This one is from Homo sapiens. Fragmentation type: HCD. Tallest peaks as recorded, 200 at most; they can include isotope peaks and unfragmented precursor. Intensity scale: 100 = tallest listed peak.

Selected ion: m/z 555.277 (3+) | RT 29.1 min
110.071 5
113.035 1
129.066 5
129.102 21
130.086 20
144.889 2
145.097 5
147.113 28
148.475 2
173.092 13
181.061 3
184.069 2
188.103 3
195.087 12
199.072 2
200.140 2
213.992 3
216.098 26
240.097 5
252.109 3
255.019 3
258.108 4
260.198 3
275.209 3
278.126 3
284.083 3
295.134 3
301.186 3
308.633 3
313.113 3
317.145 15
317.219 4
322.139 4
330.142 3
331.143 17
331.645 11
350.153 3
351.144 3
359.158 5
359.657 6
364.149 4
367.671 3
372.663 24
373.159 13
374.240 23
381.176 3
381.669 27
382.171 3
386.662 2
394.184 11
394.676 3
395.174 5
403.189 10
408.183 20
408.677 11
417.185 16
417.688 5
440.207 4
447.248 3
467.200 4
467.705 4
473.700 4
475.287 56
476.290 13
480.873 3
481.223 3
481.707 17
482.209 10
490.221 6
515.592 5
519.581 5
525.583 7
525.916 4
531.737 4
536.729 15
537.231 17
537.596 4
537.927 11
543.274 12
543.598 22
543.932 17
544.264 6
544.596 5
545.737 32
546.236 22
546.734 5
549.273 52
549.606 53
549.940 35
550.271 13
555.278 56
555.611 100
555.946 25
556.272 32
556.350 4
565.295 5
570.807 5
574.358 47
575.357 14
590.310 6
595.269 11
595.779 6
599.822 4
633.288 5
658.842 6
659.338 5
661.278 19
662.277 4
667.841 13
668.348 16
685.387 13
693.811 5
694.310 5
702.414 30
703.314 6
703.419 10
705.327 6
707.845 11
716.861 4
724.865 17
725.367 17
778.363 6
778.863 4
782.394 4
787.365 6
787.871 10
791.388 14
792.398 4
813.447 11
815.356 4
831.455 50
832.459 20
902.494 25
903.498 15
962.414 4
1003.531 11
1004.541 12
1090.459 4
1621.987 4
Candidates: {"TNNHGHTAEQVTGGIK": "very strong, 99%"}
PTMs: none
Elemental formula: C68H110N24O25
Theoretical neutral mass: 1662.8074 Da
Bonds covered: 14 of 15
Taxon: Homo sapiens
Order not shown by the fragments: T1-N2
Fragment annotation: {"110.07": "immonium H", "129.10": "y1-H2O", "130.09": "y1-NH3", "145.10": "int TA-CO", "147.11": "y1", "173.09": "int TA", "188.10": "a2", "195.09": "int HG", "199.07": "b2-NH3", "216.10": "b2", "240.10": "int EQ-H2O", "252.11": "int NH", "258.11": "int EQ", "260.20": "y2", "313.11": "b3-NH3", "317.22": "y3", "322.14": "b6-H2O++", "330.14": "b3", "331.14": "b6++", "331.65": "b6++ isotope", "372.66": "b7-H2O++", "373.16": "b7-NH3++", "374.24": "y4", "381.67": "b7++", "382.17": "b7++ isotope", "408.18": "b8-H2O++", "408.68": "b8-NH3++", "417.19": "b8++", "417.69": "b8++ isotope", "467.20": "b4", "475.29": "y5", "476.29": "y5 isotope", "481.71": "b9++", "482.21": "b9++ isotope", "536.73": "b10-H2O++", "537.23": "b10-NH3++", "545.74": "b10++", "546.24": "b10++ isotope", "546.73": "b10++ 2nd isotope", "549.27": "precursor-H2O+++", "549.61": "precursor-H2O+++ isotope", "549.94": "precursor-H2O+++ 2nd isotope", "550.27": "precursor-H2O+++ 3rd isotope", "555.28": "precursor+++", "555.61": "precursor+++ isotope", "555.95": "precursor+++ 2nd isotope", "570.81": "y11++", "574.36": "y6", "575.36": "y6 isotope", "590.31": "y12-H2O++", "595.27": "b11++", "633.29": "a6", "658.84": "y13-H2O++", "659.34": "y13-H2O++ isotope", "661.28": "b6", "662.28": "b6 isotope", "667.84": "y13++", "668.35": "y13++ isotope", "685.39": "y7-NH3", "693.81": "b14-H2O++", "694.31": "b14-NH3++", "702.41": "y7", "703.42": "y7 isotope", "724.87": "y14++", "725.37": "y14++ isotope", "813.45": "y8-H2O", "815.36": "b8-H2O", "831.46": "y8", "832.46": "y8 isotope", "902.49": "y9", "903.50": "y9 isotope", "962.41": "b9", "1003.53": "y10", "1004.54": "y10 isotope", "1090.46": "b10"}